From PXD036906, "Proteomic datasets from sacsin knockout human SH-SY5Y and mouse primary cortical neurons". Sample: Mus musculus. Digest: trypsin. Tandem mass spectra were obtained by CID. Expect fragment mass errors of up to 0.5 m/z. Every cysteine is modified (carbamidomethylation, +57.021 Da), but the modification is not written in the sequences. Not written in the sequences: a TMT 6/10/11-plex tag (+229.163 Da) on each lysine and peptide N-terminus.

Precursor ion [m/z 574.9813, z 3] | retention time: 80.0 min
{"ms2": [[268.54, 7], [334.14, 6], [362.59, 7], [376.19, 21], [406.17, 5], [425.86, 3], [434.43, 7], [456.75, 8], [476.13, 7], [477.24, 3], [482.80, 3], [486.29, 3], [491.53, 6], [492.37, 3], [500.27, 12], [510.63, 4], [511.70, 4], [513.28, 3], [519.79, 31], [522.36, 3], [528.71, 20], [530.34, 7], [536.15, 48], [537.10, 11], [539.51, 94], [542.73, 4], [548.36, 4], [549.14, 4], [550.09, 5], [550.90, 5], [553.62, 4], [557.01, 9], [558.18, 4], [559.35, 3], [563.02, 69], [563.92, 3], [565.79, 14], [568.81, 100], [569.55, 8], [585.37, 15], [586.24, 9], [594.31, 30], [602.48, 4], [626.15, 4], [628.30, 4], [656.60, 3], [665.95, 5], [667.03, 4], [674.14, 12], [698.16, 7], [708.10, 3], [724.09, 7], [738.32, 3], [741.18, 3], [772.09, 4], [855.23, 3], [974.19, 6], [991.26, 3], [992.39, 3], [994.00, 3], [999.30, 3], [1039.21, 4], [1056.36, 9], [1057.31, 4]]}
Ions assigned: 376.19 [y1]; 536.15 [y2]; 724.09 [y4]; 549.14 [y8(2+)]; 513.28 [b3]; 626.15 [b4]; 741.18 [b5]; 855.23 [b6]; 456.75 [b7(2+)]; 999.30 [b8]; 500.27 [b8(2+)]; 1056.36 [b9]; 528.71 [b9(2+)]; 594.31 [b10(2+)]; 674.14 [b11(2+)]; 519.79 [b9-H2O(2+)]; 585.37 [b10-H2O(2+)]; 568.81 [precursor-H2O(3+)]; 537.10 [y2+i]; 1057.31 [b9+i]
Sequences that fit:
- ALVIDNGSGMCK (99%)
Mods: only the fixed ones | Molecular formula: C67[13C]8H129N17[15N]2O22S2 | Calculated monoisotopic mass: 1721.9210 Da | Backbone bonds with an ion: 9 of 11 | Protein: Actin, cytoplasmic 2 (Actg1, P63260) | Residues: 7-18 | Neutral mass: 1721.922 Da